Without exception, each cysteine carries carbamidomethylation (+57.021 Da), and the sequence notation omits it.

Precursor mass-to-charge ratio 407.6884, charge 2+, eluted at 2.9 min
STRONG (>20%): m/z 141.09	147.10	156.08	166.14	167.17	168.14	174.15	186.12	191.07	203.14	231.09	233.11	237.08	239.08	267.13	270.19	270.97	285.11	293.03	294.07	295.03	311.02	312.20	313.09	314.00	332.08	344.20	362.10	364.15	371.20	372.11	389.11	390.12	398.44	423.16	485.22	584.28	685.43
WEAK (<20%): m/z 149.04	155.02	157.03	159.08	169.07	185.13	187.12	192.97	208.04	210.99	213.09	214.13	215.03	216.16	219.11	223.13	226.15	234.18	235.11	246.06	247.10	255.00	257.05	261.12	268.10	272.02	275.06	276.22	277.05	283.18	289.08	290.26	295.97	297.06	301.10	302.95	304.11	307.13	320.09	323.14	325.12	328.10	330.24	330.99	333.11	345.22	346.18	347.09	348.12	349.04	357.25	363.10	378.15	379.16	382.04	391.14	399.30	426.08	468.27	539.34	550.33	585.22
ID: TEVNTNH
Confidence: 99%
Calculated mass: 813.3617 Da; Error: +0.7 ppm; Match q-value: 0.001; Measured neutral mass: 813.362 Da; Cleavage: one end was not made by the enzyme; Order not shown by the fragments: T1-E2
Labelled peaks: [(203.14, "a2"), (231.09, "b2"), (584.28, "y5"), (371.20, "y3"), (398.44, "precursor-H2O++"), (270.19, "y2"), (485.22, "y4"), (156.08, "y1"), (330.24, "b3"), (213.09, "b2-H2O"), (585.22, "y5 isotope")]

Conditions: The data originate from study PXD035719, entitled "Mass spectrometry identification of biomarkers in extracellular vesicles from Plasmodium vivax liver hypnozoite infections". Conditions of this sample: material: plasma extracellular vesicles. Proteins were digested with trypsin. MS instrument: Orbitrap Fusion Lumos | fragmentation: HCD. Fragment tolerance: 0.5 m/z.